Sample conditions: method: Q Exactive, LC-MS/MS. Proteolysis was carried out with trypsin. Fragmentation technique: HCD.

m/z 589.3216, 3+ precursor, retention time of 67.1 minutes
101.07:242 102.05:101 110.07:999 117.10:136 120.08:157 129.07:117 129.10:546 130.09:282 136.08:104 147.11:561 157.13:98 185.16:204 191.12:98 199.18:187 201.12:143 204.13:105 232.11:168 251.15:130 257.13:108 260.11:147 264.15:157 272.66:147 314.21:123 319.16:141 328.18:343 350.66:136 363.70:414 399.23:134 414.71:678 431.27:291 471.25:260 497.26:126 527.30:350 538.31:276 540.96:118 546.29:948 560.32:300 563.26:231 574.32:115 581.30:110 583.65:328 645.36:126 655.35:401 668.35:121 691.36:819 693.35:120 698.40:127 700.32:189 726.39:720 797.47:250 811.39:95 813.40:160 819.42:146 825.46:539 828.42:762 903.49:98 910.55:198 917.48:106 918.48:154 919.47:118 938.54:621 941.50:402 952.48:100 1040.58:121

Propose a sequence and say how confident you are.
RELQQAVLHMEQRK
Assignment confidence: 0.99

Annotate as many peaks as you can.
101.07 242 Q immonium
102.05 101 E immonium
110.07 999 H immonium
117.10 136 unknown
120.08 157 unknown
129.07 117 unknown
129.10 546 y1-H2O
130.09 282 y1-NH3
136.08 104 unknown
147.11 561 y1
157.13 98 unknown
185.16 204 unknown
191.12 98 b3-H2O++
199.18 187 unknown
201.12 143 unknown
204.13 105 unknown
232.11 168 unknown
251.15 130 int. LH
257.13 108 unknown
260.11 147 unknown
264.15 157 b4++
272.66 147 unknown
314.21 123 unknown
319.16 141 unknown
328.18 343 b5++
350.66 136 unknown
363.70 414 b6++
399.23 134 b3
414.71 678 y6++
431.27 291 y3
471.25 260 y7++
497.26 126 unknown
527.30 350 b4
538.31 276 b9++
540.96 118 unknown
546.29 948 unknown
560.32 300 y4
563.26 231 unknown
574.32 115 unknown
581.30 110 unknown
583.65 328 prec-NH3+++
645.36 126 unknown
655.35 401 b5
668.35 121 b11++
691.36 819 y5
693.35 120 unknown
698.40 127 a6
700.32 189 unknown
726.39 720 b6
797.47 250 a7
811.39 95 y6-NH3
813.40 160 unknown
819.42 146 unknown
825.46 539 b7
828.42 762 y6
903.49 98 unknown
910.55 198 a8
917.48 106 unknown
918.48 154 unknown
919.47 118 unknown
938.54 621 b8
941.50 402 y7
952.48 100 unknown
1040.58 121 unknown

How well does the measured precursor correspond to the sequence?
Using the theoretical m/z of 589.3212, one obtains an error of +0.7 ppm.

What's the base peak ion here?
The peak at m/z 110.07 belongs to H immonium, i.e. the immonium ion of histidine.